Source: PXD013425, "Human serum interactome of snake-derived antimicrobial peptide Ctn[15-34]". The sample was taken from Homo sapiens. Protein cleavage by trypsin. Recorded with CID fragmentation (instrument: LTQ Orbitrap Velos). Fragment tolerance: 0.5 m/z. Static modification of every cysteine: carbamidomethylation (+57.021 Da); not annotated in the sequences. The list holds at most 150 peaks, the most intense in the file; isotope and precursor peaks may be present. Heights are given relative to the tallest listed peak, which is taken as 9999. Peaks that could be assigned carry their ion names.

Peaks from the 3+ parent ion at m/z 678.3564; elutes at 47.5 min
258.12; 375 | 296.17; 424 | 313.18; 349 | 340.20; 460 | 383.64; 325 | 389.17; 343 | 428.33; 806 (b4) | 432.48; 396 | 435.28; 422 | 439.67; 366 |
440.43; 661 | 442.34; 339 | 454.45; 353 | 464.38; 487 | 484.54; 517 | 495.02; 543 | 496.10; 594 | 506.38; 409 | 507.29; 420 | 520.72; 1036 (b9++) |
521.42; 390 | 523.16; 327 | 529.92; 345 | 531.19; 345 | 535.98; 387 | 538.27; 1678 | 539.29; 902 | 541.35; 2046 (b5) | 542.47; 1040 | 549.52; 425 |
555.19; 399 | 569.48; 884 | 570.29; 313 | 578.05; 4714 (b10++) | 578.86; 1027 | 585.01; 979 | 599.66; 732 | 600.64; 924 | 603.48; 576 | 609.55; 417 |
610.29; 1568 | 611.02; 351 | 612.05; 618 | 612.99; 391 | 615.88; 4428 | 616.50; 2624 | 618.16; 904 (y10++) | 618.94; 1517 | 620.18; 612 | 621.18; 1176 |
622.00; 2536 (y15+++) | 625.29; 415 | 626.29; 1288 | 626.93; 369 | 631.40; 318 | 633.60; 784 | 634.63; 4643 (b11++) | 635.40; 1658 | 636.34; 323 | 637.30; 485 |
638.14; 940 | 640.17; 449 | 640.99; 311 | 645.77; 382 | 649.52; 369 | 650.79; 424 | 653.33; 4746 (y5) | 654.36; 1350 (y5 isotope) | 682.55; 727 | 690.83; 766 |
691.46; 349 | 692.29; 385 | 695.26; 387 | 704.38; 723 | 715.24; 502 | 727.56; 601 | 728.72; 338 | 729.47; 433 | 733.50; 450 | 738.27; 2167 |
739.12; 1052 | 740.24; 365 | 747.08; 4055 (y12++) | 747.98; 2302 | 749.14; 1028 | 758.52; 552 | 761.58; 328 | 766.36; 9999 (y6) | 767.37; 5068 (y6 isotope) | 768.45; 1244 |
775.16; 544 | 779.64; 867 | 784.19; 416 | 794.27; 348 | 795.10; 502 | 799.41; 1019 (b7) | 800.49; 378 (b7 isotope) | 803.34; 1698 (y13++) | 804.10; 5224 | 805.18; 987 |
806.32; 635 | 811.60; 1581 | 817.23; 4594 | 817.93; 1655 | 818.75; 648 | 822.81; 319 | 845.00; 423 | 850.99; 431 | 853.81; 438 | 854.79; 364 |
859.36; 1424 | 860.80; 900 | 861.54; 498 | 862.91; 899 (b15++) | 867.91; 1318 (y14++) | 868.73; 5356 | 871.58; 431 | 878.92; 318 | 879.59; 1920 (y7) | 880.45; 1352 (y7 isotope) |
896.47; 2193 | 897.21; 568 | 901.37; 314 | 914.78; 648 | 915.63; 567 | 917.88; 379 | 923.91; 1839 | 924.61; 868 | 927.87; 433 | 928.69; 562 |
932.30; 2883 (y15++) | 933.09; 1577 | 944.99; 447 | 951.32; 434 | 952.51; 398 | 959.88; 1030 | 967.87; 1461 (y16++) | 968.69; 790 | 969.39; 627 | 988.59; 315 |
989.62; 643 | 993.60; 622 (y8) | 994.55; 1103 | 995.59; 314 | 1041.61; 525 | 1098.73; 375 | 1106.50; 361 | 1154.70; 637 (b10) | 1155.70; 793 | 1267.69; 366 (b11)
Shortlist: {"VAQELEEKLNILNN[+0.9840]NYK": "less likely, 35%", "VAQELEEKLNILNNN[+0.9840]YK": "less likely, 35%", "VAQELEEKLNILN[+0.9840]NNYK": "less likely, 25%"}
Too few site-determining ions to place the modification firmly.
Precursor neutral mass: 2032.047 Da